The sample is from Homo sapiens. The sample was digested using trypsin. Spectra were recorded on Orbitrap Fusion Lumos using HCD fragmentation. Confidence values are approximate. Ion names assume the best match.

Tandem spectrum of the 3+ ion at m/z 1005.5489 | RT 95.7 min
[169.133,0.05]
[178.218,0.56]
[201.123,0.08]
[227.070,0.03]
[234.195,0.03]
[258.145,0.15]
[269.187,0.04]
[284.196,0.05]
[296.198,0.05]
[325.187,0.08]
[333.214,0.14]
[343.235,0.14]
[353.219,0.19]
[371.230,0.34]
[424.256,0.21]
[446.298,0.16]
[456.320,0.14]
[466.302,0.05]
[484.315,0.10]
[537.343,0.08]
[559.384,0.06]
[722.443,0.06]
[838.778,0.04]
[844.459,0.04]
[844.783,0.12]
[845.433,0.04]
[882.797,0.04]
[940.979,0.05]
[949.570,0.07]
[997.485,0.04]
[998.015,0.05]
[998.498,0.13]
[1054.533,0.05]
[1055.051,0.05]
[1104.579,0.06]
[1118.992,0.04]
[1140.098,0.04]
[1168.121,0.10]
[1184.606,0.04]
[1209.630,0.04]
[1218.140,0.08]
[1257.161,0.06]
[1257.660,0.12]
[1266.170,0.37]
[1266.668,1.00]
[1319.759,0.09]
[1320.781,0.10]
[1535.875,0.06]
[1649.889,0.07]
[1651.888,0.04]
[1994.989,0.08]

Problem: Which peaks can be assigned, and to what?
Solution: {"b2": 201.123, "int SLG": 258.145, "int LGL": 284.196, "b3-H2O": 296.198, "int PVGA": 325.187, "y3": 333.214, "a4": 343.235, "b4-H2O": 353.219, "b4": 371.230, "int PVGAV": 424.256, "y4": 446.298, "a5": 456.320, "b5-H2O": 466.302, "b5": 484.315, "int PVGAVI": 537.343, "y5": 559.384, "y6": 722.443, "y16++": 940.979, "y8": 949.570, "y17++": 998.015, "y18++": 1054.533, "y21++": 1168.121, "y23-H2O++": 1257.161, "y23-NH3++": 1257.660, "y23++": 1266.170, "y23++ 13C": 1266.668, "y11": 1319.759, "y14": 1649.889, "y17": 1994.989}

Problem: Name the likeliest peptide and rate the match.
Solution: ISLGLPVGAVINC(+57.02)ADNTGAK(+114.04)NLYIISVK [0.99]

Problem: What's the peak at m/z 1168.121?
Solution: The ion y21++ accounts for m/z 1168.121: the last 21 residues (GAVINCADNTGAKNLYIISVK), charge 2+.

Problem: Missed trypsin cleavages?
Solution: It has none.